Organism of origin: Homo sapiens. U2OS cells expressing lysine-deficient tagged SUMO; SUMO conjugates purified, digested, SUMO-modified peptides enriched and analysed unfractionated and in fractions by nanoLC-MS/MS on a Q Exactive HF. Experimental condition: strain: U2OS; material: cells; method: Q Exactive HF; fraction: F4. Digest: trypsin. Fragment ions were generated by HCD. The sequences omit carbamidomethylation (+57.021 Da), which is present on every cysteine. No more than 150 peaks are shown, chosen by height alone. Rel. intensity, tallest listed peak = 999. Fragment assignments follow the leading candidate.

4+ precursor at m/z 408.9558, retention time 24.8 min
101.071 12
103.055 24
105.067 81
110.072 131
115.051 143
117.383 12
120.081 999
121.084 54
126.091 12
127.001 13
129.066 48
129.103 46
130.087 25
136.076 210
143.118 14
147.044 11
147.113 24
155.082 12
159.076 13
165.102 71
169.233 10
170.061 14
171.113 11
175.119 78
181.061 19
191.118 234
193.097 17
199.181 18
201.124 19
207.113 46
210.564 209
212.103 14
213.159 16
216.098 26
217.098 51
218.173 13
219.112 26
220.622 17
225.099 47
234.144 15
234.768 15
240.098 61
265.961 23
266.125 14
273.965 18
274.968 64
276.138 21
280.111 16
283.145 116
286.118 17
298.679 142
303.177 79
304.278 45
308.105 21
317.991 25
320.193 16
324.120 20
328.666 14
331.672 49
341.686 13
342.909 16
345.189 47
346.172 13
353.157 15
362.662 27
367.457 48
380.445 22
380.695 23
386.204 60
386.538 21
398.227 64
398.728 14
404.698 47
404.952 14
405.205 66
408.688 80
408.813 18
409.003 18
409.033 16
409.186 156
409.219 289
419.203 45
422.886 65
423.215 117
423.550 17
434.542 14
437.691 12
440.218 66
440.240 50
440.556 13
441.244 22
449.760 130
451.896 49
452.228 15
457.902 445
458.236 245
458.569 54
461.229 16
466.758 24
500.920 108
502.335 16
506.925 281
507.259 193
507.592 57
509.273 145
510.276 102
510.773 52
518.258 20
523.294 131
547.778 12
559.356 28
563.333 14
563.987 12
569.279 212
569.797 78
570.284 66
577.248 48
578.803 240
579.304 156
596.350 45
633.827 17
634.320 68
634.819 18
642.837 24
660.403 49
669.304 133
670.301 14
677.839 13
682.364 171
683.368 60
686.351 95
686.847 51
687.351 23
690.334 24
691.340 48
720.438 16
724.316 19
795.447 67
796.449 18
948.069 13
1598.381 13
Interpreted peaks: immonium Q = 101.071, immonium H = 110.072, b1 = 115.051, immonium F = 120.081, immonium F+i = 121.084, y1 = 175.119, int. SQ = 216.098, y3^2 = 220.622, int. HS = 225.099, int. QH = 266.125, y4-H2O^2 = 276.138, y2 = 303.177, y5^2 = 341.686, int. SQH = 353.157, y12^4 = 380.445, y12^4+i = 380.695, y9^3 = 386.204, y9^3+i = 386.538, y6^2 = 398.227, y6^2+i = 398.728, p-NH3^4 = 404.698, p-NH3^4+i = 404.952, y3-NH3 = 423.215, y3 = 440.240, y3+i = 441.244, y11^3 = 457.902, y11^3+i = 458.236, y11^3+2i = 458.569, y7^2 = 466.758, y12^3 = 506.925, y12^3+i = 507.259, y12^3+2i = 507.592, y4 = 569.279, y9-H2O^2 = 569.797, y4+i = 570.284, y9^2 = 578.803, y9^2+i = 579.304, y10-H2O^2 = 633.827, y10-NH3^2 = 634.320, y10-NH3^2+i = 634.819, y10^2 = 642.837, y11-NH3^2 = 677.839, y5 = 682.364, y5+i = 683.368, y11^2 = 686.351, y11^2+i = 686.847, y11^2+2i = 687.351, y6 = 795.447, y6+i = 796.449
Assignment: [Carbamyl]-AFSQHSHLIEHQR
Probability correct: 0.99
Modifications: carbamylation on the N-terminus
Elemental formula: C70H105N25O21
Precursor error: +1.5 ppm
Bonds covered: 11 of 12
From protein: Zinc finger and SCAN domain-containing protein 12 (ZSCAN12, O43309)
Organism: Homo sapiens